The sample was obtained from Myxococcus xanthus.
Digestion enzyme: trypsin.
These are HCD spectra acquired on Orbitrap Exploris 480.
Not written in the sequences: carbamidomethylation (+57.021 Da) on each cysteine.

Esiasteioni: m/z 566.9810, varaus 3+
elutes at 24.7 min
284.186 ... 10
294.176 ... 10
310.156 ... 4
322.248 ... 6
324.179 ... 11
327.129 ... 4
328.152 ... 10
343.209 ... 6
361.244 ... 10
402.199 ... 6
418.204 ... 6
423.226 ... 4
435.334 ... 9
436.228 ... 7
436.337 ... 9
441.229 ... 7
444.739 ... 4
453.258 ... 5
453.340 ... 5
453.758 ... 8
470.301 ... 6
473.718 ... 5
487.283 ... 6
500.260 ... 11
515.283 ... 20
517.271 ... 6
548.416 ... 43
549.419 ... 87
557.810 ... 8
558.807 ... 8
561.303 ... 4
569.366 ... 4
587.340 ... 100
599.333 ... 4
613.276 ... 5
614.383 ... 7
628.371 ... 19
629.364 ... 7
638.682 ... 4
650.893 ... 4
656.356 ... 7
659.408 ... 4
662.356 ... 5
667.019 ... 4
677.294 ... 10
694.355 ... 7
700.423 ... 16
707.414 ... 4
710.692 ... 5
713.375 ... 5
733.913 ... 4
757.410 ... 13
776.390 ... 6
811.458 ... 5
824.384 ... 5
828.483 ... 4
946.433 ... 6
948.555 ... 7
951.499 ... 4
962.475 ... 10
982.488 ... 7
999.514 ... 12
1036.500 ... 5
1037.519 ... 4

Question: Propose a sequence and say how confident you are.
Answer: SAKDIIENQIPETLK
Estimated confidence: confident

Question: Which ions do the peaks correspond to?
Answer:
361.24  y(3)+
587.34  y(5)+
294.18  y(5)++
700.42  y(6)+
828.48  y(7)+
402.20  b(4)+
515.28  b(5)+
628.37  b(6)+
757.41  b(7)+
436.23  b(8)++
999.51  b(9)+
500.26  b(9)++
811.46  y(7)-NH3+
982.49  b(9)-NH3+
561.30  precursor-NH3+++
328.15  internal PET
470.30  internal KDII